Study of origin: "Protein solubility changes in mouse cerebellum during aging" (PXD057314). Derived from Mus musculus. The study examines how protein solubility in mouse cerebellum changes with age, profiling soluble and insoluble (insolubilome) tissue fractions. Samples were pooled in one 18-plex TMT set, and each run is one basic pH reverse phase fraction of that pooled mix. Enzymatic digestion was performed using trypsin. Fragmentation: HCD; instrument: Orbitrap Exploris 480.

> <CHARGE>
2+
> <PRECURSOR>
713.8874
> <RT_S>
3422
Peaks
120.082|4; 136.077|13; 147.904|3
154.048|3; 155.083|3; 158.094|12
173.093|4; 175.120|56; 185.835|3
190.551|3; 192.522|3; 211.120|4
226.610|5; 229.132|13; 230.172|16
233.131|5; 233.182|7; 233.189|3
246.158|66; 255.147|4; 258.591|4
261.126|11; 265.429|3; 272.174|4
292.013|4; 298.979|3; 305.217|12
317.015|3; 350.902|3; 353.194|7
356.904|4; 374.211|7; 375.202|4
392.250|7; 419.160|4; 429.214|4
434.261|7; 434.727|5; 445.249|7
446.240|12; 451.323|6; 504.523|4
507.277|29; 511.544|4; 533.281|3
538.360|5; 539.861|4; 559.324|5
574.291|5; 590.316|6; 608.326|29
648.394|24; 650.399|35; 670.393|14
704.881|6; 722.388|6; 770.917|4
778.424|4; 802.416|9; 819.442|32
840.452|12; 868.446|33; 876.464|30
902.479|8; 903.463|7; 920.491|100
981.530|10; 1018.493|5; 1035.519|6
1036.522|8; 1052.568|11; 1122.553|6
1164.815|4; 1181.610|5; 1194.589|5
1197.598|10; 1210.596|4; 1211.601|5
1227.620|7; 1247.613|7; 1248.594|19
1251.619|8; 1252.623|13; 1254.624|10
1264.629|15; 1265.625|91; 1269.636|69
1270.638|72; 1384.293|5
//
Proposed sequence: [+304.2071]-SDTPYLAEAR 0.99
Elemental formula: C56[13C]7H100N14[15N]2O21
Explained intensity: 48%
Protein's organism: Mus musculus
Measured neutral mass: 1425.760 Da
Residues whose order the peaks leave open: none
Marked peaks:
m/z 175.120: y1+
m/z 246.158: y2+
m/z 375.202: y3+
m/z 446.240: y4+
m/z 559.324: y5+
m/z 722.388: y6+
m/z 819.442: y7+
m/z 920.491: y8+
m/z 1035.519: y9+
m/z 392.250: b1+
m/z 507.277: b2+
m/z 608.326: b3+
m/z 868.446: b5+
m/z 981.530: b6+
m/z 1052.568: b7+
m/z 1181.610: b8+
m/z 158.094: y1-NH3+
m/z 229.132: y2-NH3+
m/z 429.214: y4-NH3+
m/z 802.416: y7-NH3+
m/z 902.479: y8-H2O+
m/z 903.463: y8-NH3+
m/z 1018.493: y9-NH3+
m/z 590.316: b3-H2O+
m/z 840.452: a5+
m/z 704.881: p-H2O++
m/z 233.131: int(PY-CO)
m/z 261.126: int(PY)
m/z 374.211: int(PYL)
m/z 445.249: int(PYLA)
m/z 574.291: int(PYLAE)
m/z 136.077: immonium Y
m/z 305.217: cleaved tag